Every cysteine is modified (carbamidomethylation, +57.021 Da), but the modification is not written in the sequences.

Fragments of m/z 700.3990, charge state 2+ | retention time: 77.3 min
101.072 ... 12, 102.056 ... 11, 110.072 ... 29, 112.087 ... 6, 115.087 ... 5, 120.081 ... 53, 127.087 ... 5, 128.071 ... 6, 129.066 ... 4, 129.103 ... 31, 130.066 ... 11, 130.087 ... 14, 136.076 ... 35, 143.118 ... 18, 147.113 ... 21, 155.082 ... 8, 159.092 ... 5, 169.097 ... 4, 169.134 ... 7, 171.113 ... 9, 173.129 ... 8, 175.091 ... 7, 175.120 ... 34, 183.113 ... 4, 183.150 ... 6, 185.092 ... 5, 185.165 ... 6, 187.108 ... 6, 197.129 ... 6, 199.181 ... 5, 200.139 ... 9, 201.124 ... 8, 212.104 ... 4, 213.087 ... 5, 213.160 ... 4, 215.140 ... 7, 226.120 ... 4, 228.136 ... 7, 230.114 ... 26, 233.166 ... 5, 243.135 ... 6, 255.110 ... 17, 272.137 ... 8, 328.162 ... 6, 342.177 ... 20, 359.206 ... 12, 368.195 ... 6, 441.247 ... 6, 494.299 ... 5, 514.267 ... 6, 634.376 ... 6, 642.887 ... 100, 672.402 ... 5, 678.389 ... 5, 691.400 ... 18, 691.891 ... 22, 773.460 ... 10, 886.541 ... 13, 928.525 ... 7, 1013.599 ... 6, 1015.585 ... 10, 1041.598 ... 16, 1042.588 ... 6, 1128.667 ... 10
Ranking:
1. DRIEITSLLPSR (very high, 99%)
Mods: none
Mass error: +0.3 ppm
Matched intensity: 49%
Cleavages seen: 9 of 11
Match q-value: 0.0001
Protein: Nucleoporin Nup43 (NUP43, Q8NFH3)
Taxon: Homo sapiens
Measured neutral mass: 1398.783 Da
Annotated peaks: {"175.120": "y(1)", "359.206": "y(3)", "672.402": "y(6)", "773.460": "y(7)", "886.541": "y(8)", "1015.585": "y(9)", "1128.667": "y(10)", "642.887": "y(11)++", "272.137": "b(2)", "514.267": "b(4)", "928.525": "b(8)", "1041.598": "b(9)", "342.177": "y(3)-NH3", "634.376": "y(11)-NH3++", "255.110": "b(2)-NH3", "368.195": "b(3)-NH3", "1013.599": "a(9)", "691.400": "precursor-H2O++", "691.891": "precursor-NH3++", "173.129": "int. SL-CO", "183.113": "int. SL-H2O", "185.092": "int. PS", "197.129": "int. IT-H2O", "201.124": "int. SL", "215.140": "int. IT", "243.135": "int. IE", "102.056": "immonium E", "112.087": "immonium R-NH3"}

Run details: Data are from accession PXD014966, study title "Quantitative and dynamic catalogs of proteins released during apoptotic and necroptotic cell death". The analysed material came from Homo sapiens. Experimental condition: time: 7 h; method: label-free. Digest: trypsin. Acquired with HCD fragmentation.